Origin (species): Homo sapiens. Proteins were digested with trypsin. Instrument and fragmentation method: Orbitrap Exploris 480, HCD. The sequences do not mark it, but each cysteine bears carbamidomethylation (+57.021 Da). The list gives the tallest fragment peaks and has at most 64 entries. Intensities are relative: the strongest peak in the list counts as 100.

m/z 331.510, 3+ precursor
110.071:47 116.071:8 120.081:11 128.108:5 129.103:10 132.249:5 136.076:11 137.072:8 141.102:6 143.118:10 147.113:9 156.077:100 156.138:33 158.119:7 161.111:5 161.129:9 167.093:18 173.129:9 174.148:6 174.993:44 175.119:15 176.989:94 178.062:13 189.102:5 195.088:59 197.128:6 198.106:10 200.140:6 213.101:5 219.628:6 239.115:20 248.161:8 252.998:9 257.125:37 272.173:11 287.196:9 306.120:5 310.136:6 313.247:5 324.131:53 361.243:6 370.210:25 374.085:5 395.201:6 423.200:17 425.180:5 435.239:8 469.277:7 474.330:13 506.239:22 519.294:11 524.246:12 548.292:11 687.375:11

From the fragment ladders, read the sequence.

The precursor appears at m/z 331.510 with charge 3+; its neutral mass is 991.508 Da.

We read the y series from the C-terminus, starting from water plus a proton (19.018):
y1 156.077: +137.059 = H
y2 257.125: +101.048 = T
y3 370.210: +113.085 = L/I
y4 469.277: +99.067 = V
Step from the final y ion to the whole peptide (MH+): 523.24 = a stretch of undetermined residues

b series, read from the N-terminus, beginning at a proton (1.007):
b2 195.088: +194.081 = possibly G + H (order not shown)
b3 324.131: +129.043 = E
b4 423.200: +99.069 = V
b5 524.246: +101.046 = T

The steps fix [194.081]EVTVLTH, where a mass stands for residues that they leave open. Any L could be I.

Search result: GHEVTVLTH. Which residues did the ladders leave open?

GH accounts for the 194.081 gap (calc. 194.080).
Calculated mass 991.509 Da; observed 991.508 Da.

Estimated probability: 99%
Identified fragments: 156.077 (y1); 257.125 (y2); 370.210 (y3); 469.277 (y4); 195.088 (b2); 324.131 (b3); 423.200 (b4); 524.246 (b5); 239.115 (y2-H2O); 306.120 (b3-H2O); 506.239 (b5-H2O); 167.093 (a2); 395.201 (a4); 110.071 (imm H)